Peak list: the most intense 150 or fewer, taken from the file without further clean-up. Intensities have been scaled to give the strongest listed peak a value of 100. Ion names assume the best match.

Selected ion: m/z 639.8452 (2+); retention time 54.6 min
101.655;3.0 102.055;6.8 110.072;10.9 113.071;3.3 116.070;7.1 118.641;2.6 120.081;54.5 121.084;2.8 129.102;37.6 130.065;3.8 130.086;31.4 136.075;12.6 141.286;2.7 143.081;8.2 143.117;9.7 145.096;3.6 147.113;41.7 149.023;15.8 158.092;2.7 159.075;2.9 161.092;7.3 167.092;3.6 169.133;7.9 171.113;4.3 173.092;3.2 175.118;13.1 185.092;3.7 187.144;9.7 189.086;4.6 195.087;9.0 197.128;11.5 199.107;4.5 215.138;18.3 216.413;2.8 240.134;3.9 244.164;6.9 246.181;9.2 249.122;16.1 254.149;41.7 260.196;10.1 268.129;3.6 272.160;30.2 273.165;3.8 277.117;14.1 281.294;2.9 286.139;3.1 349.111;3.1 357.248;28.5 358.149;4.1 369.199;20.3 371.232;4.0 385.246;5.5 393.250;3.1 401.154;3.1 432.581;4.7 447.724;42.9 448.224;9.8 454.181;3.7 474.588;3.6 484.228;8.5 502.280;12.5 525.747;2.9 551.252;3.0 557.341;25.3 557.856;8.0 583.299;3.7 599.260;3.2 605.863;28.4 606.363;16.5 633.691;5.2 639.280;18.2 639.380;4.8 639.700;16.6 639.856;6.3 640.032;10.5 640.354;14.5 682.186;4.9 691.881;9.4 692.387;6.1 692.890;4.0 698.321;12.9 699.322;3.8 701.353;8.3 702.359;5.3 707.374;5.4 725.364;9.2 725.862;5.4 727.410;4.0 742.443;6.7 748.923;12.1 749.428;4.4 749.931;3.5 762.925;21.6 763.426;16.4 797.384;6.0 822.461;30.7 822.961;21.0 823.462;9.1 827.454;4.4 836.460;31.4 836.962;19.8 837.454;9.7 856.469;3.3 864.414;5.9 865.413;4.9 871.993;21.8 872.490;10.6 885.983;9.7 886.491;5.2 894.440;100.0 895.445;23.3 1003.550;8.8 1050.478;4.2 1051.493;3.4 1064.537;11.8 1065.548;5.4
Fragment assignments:
* 175.118 = y1
* 369.199 = y3
* 484.228 = y4
* 698.321 = y6
* 797.384 = y7
* 894.440 = y8
* 447.724 = y8^2
* 1064.537 = y10
* 583.299 = y11^2
* 215.138 = b2
* 272.160 = b3
* 385.246 = b4
* 158.092 = y1-NH3
* 197.128 = b2-H2O
* 254.149 = b3-H2O
* 187.144 = a2
* 244.164 = a3
* 357.248 = a4
* 110.072 = immonium H
* 273.165 = b3 isotope
* 448.224 = y8^2 isotope
* 699.322 = y6 isotope
* 895.445 = y8 isotope
* 1065.548 = y10 isotope
Peptide: ITGLPVVDDHGR
Conf.: very high
Modifications: none
Formula: C55H91N17O18
Theoretical neutral mass: 1277.6728 Da
Cleavages seen: 9 of 11
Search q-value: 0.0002
Precursor neutral mass: 1277.676 Da
Residues whose order the peaks leave open: V7-D8, H10-G11

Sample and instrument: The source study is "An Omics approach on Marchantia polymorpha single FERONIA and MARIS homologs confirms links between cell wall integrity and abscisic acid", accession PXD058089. Derived from Marchantia polymorpha. Conditions of this sample: run type: fraction series; material: thallus with rhizoids; pooled conditions: Tak-1, Tak-2, Mpfer-1, Mpmri-1; extract: strong cation exchange fractionation; fraction: SCX fraction 8. For digestion, trypsin was used. Acquired on Q Exactive Plus with HCD.